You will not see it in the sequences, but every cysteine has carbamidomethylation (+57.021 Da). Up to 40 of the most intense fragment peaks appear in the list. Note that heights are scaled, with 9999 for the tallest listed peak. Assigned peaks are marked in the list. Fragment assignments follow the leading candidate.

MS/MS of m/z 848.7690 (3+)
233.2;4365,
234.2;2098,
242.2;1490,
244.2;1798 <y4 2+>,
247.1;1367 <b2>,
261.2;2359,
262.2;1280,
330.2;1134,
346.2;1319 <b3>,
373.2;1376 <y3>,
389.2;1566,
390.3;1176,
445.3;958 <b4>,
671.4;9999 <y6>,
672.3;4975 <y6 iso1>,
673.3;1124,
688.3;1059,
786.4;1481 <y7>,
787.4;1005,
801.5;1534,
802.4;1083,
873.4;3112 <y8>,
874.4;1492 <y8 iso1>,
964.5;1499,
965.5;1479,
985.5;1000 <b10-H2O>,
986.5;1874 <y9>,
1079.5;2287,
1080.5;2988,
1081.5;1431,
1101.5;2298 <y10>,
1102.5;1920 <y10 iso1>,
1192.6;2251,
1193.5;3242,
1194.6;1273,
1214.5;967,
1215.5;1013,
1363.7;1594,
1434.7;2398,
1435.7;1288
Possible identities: {"VFVVNANSATIDVLDISDPSNPTR": 0.90}
Mods: none
Calculated monoisotopic mass: 2543.2867 Da
Error: -0.6 ppm
Matched intensity: 44%
Cleavages seen: 10 of 23
From protein: Hemolysin-type calcium-binding region (Tery_3467, Q10YW6)
Position in protein: 53-76

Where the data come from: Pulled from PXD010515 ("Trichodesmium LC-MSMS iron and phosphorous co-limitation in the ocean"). The biological material was derived from Trichodesmium erythraeum IMS101. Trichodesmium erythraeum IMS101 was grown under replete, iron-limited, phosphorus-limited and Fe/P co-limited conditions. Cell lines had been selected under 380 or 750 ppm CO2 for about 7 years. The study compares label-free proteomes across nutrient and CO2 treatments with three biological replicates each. Conditions of this sample: strain: IMS101. Protein cleavage by trypsin. What were the spectra measured on? Orbitrap Fusion. Fragment tolerance: 0.5 m/z.